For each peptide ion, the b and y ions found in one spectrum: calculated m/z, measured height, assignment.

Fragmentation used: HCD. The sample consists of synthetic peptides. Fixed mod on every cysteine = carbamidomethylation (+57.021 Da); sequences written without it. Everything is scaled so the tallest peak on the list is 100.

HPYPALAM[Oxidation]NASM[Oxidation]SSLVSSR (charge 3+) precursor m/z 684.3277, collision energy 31
[
1. 969.467:100 y9
2. 735.400:95 y7
3. 750.393:89 b7
4. 349.183:63 y3
5. 679.356:59 b6
6. 235.119:48 b2
7. 448.251:43 y4
8. 648.367:40 y6
9. 449.218:38 b8 2+
10. 882.435:38 y8
11. 541.758:35 b10 2+
12. 561.336:34 y5
13. 375.700:33 b7 2+
14. 897.429:33 b8
15. 566.272:20 b5
16. 506.239:19 b9 2+
17. 1154.547:16 y11
18. 175.119:15 y1
19. 398.182:15 b3
20. 1040.504:15 y10
21. 262.151:13 y2
22. 1082.509:13 b10
23. 1011.472:8 b9
24. 340.182:7 b6 2+
25. 441.721:5 y8 2+
26. 585.274:5 b11 2+
27. 1169.541:5 b11
28. 485.237:4 y9 2+
]

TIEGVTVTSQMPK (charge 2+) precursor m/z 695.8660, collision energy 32
[
1. 891.460:100 y8
2. 215.139:85 b2
3. 1176.593:70 y11
4. 691.344:69 y6
5. 244.166:55 y2
6. 1047.550:48 y10
7. 790.413:32 y7
8. 590.297:24 y5
9. 375.206:22 y3
10. 401.203:21 b4
11. 344.182:12 b3
12. 990.529:11 y9
13. 147.113:10 y1
14. 503.265:8 y4
15. 500.271:5 b5
16. 601.319:2 b6
]

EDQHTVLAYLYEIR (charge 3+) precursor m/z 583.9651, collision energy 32
[
1. 580.309:100 y4
2. 693.393:49 y5
3. 894.432:36 b8
4. 288.203:27 y2
5. 856.456:25 y6
6. 417.246:19 y3
7. 823.394:17 b7
8. 927.493:17 y7
9. 710.310:14 b6
10. 1057.495:14 b9
11. 611.242:9 b5
12. 175.119:7 y1
13. 290.658:5 y4 2+
14. 347.200:3 y5 2+
15. 412.201:3 b7 2+
16. 447.719:3 b8 2+
17. 510.194:3 b4
18. 1040.578:3 y8
19. 1170.579:2 b10
20. 529.251:1 b9 2+
]

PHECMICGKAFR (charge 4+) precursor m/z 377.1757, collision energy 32
[
1. 235.119:100 b2
2. 369.689:91 y6 2+
3. 578.341:62 y5
4. 393.224:56 y3
5. 738.372:43 y6
6. 524.192:32 b4
7. 175.119:24 y1
8. 426.231:21 y7 2+
9. 364.162:20 b3
10. 322.187:18 y2
11. 521.319:16 y4
12. 262.600:8 b4 2+
13. 289.674:8 y5 2+
14. 655.233:7 b5
15. 851.456:4 y7
16. 261.163:3 y4 2+
17. 491.752:3 y8 2+
]

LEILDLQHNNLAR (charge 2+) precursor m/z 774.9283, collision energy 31
[
1. 243.134:100 b2
2. 1080.554:69 y9
3. 724.385:68 y6
4. 852.443:50 y7
5. 1193.639:45 y10
6. 653.865:43 y11 2+
7. 965.528:42 y8
8. 356.218:38 b3
9. 597.323:37 y10 2+
10. 587.326:30 y5
11. 540.781:18 y9 2+
12. 584.329:18 b5
13. 1306.723:18 y11
14. 175.119:15 y1
15. 718.386:13 y12 2+
16. 483.267:10 y8 2+
17. 473.283:8 y4
18. 246.156:7 y2
19. 359.240:6 y3
20. 362.696:5 y6 2+
21. 469.302:4 b4
22. 697.413:4 b6
23. 962.531:3 b8
24. 426.725:2 y7 2+
25. 825.472:2 b7
26. 1076.573:2 b9
27. 1190.616:2 b10
28. 1303.700:2 b11
29. 1374.738:2 b12
30. 1435.765:2 y12
]